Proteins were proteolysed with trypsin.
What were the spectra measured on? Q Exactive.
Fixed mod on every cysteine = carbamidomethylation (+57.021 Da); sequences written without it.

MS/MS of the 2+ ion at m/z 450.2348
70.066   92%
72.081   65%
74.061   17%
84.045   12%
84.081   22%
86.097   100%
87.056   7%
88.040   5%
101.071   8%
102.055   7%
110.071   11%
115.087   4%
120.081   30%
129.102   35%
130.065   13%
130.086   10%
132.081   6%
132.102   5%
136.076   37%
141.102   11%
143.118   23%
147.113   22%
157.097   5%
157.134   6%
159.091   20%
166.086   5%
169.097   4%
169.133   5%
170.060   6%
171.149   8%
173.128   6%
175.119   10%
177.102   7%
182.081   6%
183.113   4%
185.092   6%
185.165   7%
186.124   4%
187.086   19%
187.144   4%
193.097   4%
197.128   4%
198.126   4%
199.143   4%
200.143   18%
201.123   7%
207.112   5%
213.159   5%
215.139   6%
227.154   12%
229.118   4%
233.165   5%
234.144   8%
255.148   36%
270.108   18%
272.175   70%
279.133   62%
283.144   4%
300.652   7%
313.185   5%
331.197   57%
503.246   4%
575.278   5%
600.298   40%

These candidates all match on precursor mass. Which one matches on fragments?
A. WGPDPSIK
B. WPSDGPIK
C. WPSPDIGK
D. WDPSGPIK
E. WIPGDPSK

E

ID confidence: almost certain
Assigned peaks:
| m/z | ion |
|---|---|
| 147.113 | y1 +K |
| 234.144 | y2 +S |
| 331.197 | y3 +P |
| 503.246 | y5 +GD |
| 600.298 | y6 +P |
| 300.652 | y6++ |
| 129.102 | y1-H2O |
| 130.086 | y1-NH3 |
| 313.185 | y3-H2O |
| 272.175 | a2 |
| 157.097 | int PS-CO |
| 185.092 | int PS |
| 270.108 | int PGD |
| 70.066 | Imm-P |
| 84.081 | Imm-K-NH3 |
| 86.097 | Imm-L/I |
| 88.040 | Imm-D |
| 159.091 | Imm-W |